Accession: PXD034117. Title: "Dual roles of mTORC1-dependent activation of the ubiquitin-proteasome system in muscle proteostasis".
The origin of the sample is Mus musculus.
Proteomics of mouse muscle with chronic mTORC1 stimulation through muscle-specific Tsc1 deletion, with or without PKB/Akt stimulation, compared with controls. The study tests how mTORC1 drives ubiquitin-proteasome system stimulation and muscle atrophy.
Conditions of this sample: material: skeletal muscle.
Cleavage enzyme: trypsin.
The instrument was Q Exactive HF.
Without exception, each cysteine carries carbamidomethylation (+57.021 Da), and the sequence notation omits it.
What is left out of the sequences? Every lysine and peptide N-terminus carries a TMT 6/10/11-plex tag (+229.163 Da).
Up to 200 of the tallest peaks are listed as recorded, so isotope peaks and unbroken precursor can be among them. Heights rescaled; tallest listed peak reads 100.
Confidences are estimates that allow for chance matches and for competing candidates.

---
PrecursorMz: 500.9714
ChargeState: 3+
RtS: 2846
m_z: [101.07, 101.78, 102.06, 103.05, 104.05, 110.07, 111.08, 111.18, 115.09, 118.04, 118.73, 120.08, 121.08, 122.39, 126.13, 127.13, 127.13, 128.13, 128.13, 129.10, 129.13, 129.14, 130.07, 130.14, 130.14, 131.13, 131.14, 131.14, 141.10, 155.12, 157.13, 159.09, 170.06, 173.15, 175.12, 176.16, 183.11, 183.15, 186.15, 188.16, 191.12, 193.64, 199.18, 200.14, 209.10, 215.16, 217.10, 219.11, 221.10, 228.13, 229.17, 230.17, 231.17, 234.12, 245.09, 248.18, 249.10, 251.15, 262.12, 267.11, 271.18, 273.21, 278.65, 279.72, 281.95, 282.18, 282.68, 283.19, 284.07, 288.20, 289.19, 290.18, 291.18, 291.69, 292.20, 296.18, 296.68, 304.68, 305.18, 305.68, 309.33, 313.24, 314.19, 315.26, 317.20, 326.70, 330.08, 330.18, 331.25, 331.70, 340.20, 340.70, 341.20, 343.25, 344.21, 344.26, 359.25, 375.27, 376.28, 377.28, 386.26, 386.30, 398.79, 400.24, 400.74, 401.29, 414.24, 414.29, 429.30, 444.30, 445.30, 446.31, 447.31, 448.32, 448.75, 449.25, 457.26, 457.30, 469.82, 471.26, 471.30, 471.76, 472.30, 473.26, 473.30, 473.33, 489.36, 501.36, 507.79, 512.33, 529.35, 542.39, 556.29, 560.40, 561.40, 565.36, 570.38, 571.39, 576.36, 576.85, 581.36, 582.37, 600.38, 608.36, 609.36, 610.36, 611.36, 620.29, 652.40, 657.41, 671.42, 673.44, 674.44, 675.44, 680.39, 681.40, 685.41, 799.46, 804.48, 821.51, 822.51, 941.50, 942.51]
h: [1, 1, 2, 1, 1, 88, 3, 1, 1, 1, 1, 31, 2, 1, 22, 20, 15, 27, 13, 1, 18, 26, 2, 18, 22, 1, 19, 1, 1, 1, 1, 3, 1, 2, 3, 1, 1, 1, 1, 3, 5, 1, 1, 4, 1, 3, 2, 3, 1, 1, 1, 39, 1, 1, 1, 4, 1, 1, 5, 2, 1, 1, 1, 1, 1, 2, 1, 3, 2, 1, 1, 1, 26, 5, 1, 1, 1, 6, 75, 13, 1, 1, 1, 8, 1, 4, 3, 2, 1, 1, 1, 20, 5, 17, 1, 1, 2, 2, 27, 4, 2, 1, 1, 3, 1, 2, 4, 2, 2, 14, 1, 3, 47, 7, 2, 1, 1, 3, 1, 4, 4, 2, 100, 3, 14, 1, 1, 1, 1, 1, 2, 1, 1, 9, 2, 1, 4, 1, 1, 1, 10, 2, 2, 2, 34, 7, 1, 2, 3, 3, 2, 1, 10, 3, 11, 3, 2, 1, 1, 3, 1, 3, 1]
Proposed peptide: LEHAFNIAK, very strong, 99%
Modified residues: only the fixed ones; Calculated monoisotopic mass: 1499.8866 Da; Error: +3.8 ppm; Matched intensity: 84%; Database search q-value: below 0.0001; Neutral mass: 1499.892 Da
Peak labels: 102.06 immonium E, 110.07 immonium H, 111.08 immonium H+i, 120.08 immonium F, 121.08 immonium F+i, 126.13 tag reporter, 127.13 tag reporter, 127.13 tag reporter, 128.13 tag reporter, 128.13 tag reporter, 129.13 tag reporter, 129.14 tag reporter, 130.14 tag reporter, 130.14 tag reporter, 131.13 tag reporter, 131.14 tag reporter, 131.14 tag reporter, 191.12 internal AF-28, 200.14 internal NI-28, 209.10 internal HA, 219.11 internal AF, 228.13 internal NI, 230.17 cleaved tag, 231.17 cleaved tag+i, 234.12 internal FN-28, 249.10 internal EH-18, 262.12 internal FN, 267.11 internal EH, 296.18 b3-18^2, 296.68 b3-18^2+i, 305.18 b3^2, 305.68 b3^2+i, 315.26 a1, 331.70 b4-18^2, 340.70 b4^2, 341.20 b4^2+i, 343.25 b1, 344.26 b1+i, 359.25 y1-17, 376.28 y1, 377.28 y1+i, 414.24 b5^2, 429.30 y2-18, 444.30 a2, 445.30 a2+i, 447.31 y2, 448.32 y2+i, 471.26 b6^2, 471.76 b6^2+i, 472.30 b2, 473.30 b2+i, 542.39 y3-18, 560.40 y3, 561.40 y3+i, 581.36 a3, 582.37 a3+i, 609.36 b3, 610.36 b3+i, 611.36 b3+2i, 652.40 a4, 657.41 y4-17, 674.44 y4, 675.44 y4+i, 680.39 b4, 681.40 b4+i, 804.48 y5-17, 821.51 y5, 822.51 y5+i, 941.50 b6, 942.51 b6+i